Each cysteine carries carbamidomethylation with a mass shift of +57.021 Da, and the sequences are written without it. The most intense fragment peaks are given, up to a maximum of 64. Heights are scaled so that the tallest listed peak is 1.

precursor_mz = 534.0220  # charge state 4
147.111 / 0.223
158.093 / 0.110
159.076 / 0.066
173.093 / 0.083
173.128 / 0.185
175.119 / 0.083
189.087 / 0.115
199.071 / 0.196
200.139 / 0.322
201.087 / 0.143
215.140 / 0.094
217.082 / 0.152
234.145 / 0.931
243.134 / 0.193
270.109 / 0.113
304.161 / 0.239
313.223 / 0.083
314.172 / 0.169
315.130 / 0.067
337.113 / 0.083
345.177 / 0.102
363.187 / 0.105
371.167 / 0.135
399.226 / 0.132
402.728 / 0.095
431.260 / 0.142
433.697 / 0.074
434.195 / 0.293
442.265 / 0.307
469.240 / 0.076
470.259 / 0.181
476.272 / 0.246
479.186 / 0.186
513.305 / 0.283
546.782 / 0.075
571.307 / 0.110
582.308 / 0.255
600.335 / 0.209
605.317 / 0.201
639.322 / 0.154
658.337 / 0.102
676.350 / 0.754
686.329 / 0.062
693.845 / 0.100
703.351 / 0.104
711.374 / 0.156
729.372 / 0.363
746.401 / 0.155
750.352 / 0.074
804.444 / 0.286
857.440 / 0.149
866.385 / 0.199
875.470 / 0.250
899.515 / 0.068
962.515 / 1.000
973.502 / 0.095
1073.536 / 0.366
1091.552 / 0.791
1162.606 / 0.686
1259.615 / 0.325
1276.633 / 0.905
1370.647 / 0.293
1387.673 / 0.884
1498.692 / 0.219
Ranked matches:
1. AKLEASEQNAESAKAELESK (99%)
Chemical formula: C88H149N25O36; Theoretical neutral mass: 2132.0597 Da; Share of listed intensity explained: 75%; Bond coverage: 18 of 19; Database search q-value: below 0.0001; Protein's organism: Sordaria macrospora
Peak identities: 147.111 y1; 159.076 AS internal; 173.093 y3-H2O^2; 189.087 SE-CO internal; 199.071 SE-H2O internal; 200.139 b2; 201.087 EA internal; 215.140 LE-CO internal; 217.082 SE internal; 234.145 y2; 243.134 LE internal; 313.223 b3; 314.172 LEA internal; 315.130 NAE internal; 345.177 y3-H2O; 363.187 y3; 402.728 y7^2; 442.265 b4; 476.272 y4; 513.305 b5; 600.335 b6; 605.317 y5; 658.337 y6-H2O; 676.350 y6; 693.845 y13-H2O^2; 711.374 b7-H2O; 729.372 b7; 804.444 y7; 857.440 b8; 875.470 y8; 962.515 y9; 1073.536 y10-H2O; 1091.552 y10; 1162.606 y11; 1259.615 y12-NH3; 1276.633 y12; 1387.673 y13-NH3

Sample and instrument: The sample was obtained from Sordaria macrospora. Conditions of this sample: strain: R19027 (wild type); genotype: wild type; genome: PRJNA391581; material: mycelium; time: 7 days; medium: BMM liquid medium; method: trypsin digestion, pH 8. The proteins underwent trypsin digestion.